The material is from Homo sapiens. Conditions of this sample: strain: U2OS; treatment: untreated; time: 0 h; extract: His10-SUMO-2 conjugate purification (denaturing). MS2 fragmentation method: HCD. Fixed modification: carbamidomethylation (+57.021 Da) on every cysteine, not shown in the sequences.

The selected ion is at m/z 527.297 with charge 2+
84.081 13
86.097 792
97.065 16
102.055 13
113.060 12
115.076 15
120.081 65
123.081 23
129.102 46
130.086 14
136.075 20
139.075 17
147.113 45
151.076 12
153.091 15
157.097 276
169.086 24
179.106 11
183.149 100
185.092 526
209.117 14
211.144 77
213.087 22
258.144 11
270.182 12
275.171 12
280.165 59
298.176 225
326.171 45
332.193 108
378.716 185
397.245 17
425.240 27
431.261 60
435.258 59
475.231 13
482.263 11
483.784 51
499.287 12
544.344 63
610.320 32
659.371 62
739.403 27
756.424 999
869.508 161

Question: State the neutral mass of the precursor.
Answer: A neutral mass of 1052.579 Da follows from (m/z − 1.00728) × 2.

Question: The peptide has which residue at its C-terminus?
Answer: K, lysine.

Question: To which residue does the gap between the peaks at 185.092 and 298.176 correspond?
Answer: The peaks are 113.084 apart, matching leucine or isoleucine (L/I) with residue mass 113.084.

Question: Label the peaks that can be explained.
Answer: 147.113 [y1 +K], 275.171 [y2 +Q], 332.193 [y3 +G], 431.261 [y4 +V], 544.344 [y5 +I], 659.371 [y6 +D], 756.424 [y7 +P], 378.716 [y7++], 869.508 [y8 +L], 435.258 [y8++], 483.784 [y9++ +P], 185.092 [b2 +SP], 298.176 [b3 +L], 129.102 [y1-H2O], 130.086 [y1-NH3], 258.144 [y2-NH3], 739.403 [y7-NH3], 280.165 [b3-H2O], 157.097 [a2], 270.182 [a3], 183.149 [internal PL-CO], 211.144 [internal PL], 213.087 [internal PD], 326.171 [internal LPD], 425.240 [internal PDIV], 482.263 [internal PDIVG], 610.320 [internal PDIVGQ], 84.081 [immonium K-NH3], 86.097 [immonium L/I]

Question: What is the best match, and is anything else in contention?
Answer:
  SPLPDIVGQK (90%)

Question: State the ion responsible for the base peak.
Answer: m/z 756.424 corresponds to y7, i.e. the last 7 residues (PDIVGQK), charge 1+.

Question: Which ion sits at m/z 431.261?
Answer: The ion y4 gives the peak at m/z 431.261; it corresponds to the last 4 residues (VGQK), charge 1+.

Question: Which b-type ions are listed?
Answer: b2 and b3.